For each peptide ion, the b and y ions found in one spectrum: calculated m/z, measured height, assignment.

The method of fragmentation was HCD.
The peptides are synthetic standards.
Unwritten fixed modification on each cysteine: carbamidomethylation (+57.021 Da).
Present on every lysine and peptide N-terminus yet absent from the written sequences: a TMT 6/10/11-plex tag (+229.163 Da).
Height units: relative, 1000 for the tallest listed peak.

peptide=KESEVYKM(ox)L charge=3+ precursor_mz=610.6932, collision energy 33
279.137 [80] y2
294.218 [160] b1++
358.739 [570] b2++
400.233 [30] y4++
402.255 [200] b3++
449.767 [30] y5++
466.776 [1000] b4++
516.310 [730] b5++
597.842 [400] b6++
636.395 [140] y3
716.471 [30] b2
776.471 [70] b7++
799.459 [140] y4
898.527 [70] y5
932.545 [60] b4
1031.614 [30] b5
1114.602 [30] y7
1194.677 [30] b6
1243.644 [20] y8

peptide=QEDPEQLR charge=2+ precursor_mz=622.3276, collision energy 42
175.119 [230] y1
288.203 [30] y2
358.229 [110] b1
416.262 [130] y3
487.271 [120] b2
602.298 [710] b3
642.357 [1000] y5
699.351 [30] b4
757.384 [20] y6
828.394 [100] b5
886.427 [20] y7
956.452 [50] b6

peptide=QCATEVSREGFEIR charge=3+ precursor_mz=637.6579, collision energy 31
120.081 [20] imm(F)
175.119 [210] y1
288.203 [660] y2
358.229 [40] b1
518.259 [40] b2
546.793 [150] y9++
564.314 [10] y4
581.298 [50] b8++
589.297 [40] b3
621.336 [60] y5
645.819 [40] b9++
674.330 [30] b10++
690.344 [40] b4
697.357 [20] y12++
747.864 [90] b11++
750.378 [70] y6
777.372 [80] y13++
812.385 [1000] b12++
819.387 [170] b5
868.927 [140] b13++

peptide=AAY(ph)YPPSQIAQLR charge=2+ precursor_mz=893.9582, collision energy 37
175.119 [400] y1
288.203 [100] y2
301.207 [690] b1
372.244 [570] b2
416.262 [110] y3
487.299 [180] y4
505.293 [100] y9++
600.383 [110] y5
615.274 [680] b3
728.441 [80] y6
778.337 [860] b4
815.473 [60] y7
875.390 [100] b5
912.526 [230] y8
1009.579 [1000] y9
1059.475 [40] b7
1172.642 [230] y10
1187.534 [40] b8
1300.618 [30] b9
1371.655 [40] b10
1415.672 [50] y11
1486.709 [110] y12
1612.797 [60] b12

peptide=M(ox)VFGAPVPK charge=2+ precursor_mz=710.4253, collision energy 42
376.276 [100] y1
377.206 [110] b1
473.328 [1000] y2
476.274 [30] b2
572.397 [20] y3
623.342 [10] b3
669.450 [130] y4
680.364 [20] b4
740.487 [20] y5
751.401 [30] b5
797.508 [30] y6
944.577 [20] y7

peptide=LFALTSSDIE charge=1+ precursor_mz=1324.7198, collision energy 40
343.254 [960] b1
490.323 [1000] b2
561.360 [750] b3
674.444 [170] b4
775.492 [40] b5
862.524 [10] b6
1064.583 [20] b8

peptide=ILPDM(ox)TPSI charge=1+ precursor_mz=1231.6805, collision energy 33
219.134 [10] y2
316.187 [150] y3
343.254 [620] b1
417.234 [40] y4
456.338 [1000] b2
553.391 [20] b3
668.418 [530] b4
776.349 [130] y7
815.453 [90] b5
889.434 [70] y8
916.501 [110] b6
1100.586 [10] b8

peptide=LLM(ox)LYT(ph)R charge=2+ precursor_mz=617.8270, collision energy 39
175.119 [710] y1
343.254 [1000] b1
456.338 [720] b2
603.374 [420] b3
716.458 [280] b4
879.521 [90] b5

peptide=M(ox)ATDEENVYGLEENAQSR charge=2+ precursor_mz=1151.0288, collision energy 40
175.119 [700] y1
262.151 [250] y2
377.206 [320] b1
390.210 [180] y3
448.243 [100] b2
461.247 [320] y4
575.290 [890] y5
664.317 [150] b4
704.332 [860] y6
793.360 [80] b5
833.375 [250] y7
922.403 [90] b6
946.459 [220] y8
1003.480 [840] y9
1036.445 [230] b7
1135.514 [90] b8
1166.544 [760] y10
1265.612 [390] y11
1379.655 [590] y12
1508.698 [360] y13
1637.740 [1000] y14
1752.767 [420] y15
1853.815 [200] y16
1924.852 [260] y17

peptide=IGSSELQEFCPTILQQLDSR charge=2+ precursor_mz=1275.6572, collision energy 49
175.119 [340] y1
262.151 [1000] y2
343.254 [360] b1
377.178 [40] y3
400.276 [260] b2
487.308 [280] b3
490.262 [30] y4
574.340 [250] b4
618.321 [20] y5
703.382 [680] b5
746.379 [10] y6
816.466 [220] b6
859.463 [30] y7
944.525 [160] b7
972.547 [10] y8
1073.568 [110] b8
1170.648 [10] y10
1220.636 [20] b9

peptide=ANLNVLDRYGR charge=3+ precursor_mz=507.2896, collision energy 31
175.119 [190] y1
232.140 [40] y2
276.156 [1000] y4++
301.207 [50] b1
333.670 [30] y5++
390.212 [40] y6++
395.204 [160] y3
415.250 [310] b2
439.746 [50] y7++
496.767 [20] y8++
528.334 [280] b3
551.305 [80] y4
553.309 [40] y9++
563.333 [110] b8++
610.331 [100] y10++
642.377 [560] b4
644.864 [30] b9++
666.332 [40] y5
673.375 [200] b10++
741.446 [260] b5
779.416 [30] y6
854.530 [30] b6
969.557 [290] b7

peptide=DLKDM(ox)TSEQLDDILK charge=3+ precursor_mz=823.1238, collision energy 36
345.197 [270] b1
376.276 [770] y1
408.273 [70] b3++
458.281 [80] b2
465.787 [1000] b4++
489.360 [600] y2
539.304 [40] b5++
589.828 [40] b6++
601.845 [40] y8++
602.444 [460] y3
633.344 [50] b7++
697.866 [100] b8++
717.471 [350] y4
761.895 [140] b9++
815.539 [30] b3
818.437 [60] b10++
832.498 [320] y5
875.950 [60] b11++
930.566 [70] b4
933.464 [120] b12++
945.582 [160] y6
990.006 [10] b13++
1046.548 [20] b14++
1073.640 [50] y7
1202.683 [40] y8
1289.715 [50] y9

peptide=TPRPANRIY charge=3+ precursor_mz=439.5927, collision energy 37
182.081 [340] y1
292.690 [340] b3++
331.218 [730] b1
367.203 [80] y6++
376.734 [70] b5++
433.756 [210] b6++
451.266 [70] y3
493.780 [220] y8++
565.309 [170] y4
568.349 [90] b8++
636.346 [340] y5
733.399 [1000] y6